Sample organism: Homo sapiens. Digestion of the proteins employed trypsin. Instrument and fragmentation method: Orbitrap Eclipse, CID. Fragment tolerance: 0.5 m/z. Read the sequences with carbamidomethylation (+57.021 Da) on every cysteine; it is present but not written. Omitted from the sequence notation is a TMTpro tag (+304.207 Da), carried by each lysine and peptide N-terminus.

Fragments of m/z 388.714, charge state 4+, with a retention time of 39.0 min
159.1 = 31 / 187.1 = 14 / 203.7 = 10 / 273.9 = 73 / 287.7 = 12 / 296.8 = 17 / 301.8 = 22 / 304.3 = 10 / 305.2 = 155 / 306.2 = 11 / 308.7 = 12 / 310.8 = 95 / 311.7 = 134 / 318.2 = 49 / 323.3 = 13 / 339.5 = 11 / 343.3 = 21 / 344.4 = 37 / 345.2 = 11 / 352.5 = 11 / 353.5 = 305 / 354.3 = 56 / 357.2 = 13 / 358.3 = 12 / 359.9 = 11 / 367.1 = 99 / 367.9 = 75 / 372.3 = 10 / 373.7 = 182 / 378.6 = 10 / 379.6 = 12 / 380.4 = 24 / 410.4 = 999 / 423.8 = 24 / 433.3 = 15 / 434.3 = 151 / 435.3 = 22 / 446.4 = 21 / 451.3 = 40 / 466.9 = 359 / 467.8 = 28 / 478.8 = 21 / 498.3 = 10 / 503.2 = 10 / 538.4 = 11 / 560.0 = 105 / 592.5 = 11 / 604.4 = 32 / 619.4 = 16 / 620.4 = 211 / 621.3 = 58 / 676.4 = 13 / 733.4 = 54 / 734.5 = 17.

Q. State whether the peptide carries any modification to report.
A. No, none.

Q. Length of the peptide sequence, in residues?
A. Peptide length = 10 residues.

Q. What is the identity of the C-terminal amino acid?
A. R, arginine.

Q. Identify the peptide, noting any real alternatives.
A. EWLLAHEGHR (99%)

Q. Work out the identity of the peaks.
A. 318.2 y5 2+ | 353.5 y6 2+ | 410.4 y7 2+ | 466.9 y8 2+ | 311.7 y8 3+ | 560.0 y9 2+ | 373.7 y9 3+ | 434.3 b1 | 620.4 b2 | 310.8 b2 2+ | 733.4 b3 | 367.1 b3 2+ | 159.1 W immonium | 435.3 b1 isotope | 621.3 b2 isotope | 734.5 b3 isotope

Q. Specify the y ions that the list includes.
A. y5, y6, y7, y8 and y9.

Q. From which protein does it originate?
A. Methylated-DNA--protein-cysteine methyltransferase (MGMT, P16455), residues 166 to 175.

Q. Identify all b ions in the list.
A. b1, b2 and b3.

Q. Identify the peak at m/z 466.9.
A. m/z 466.9 is y8 2+: the last 8 residues (LLAHEGHR), charge 2+.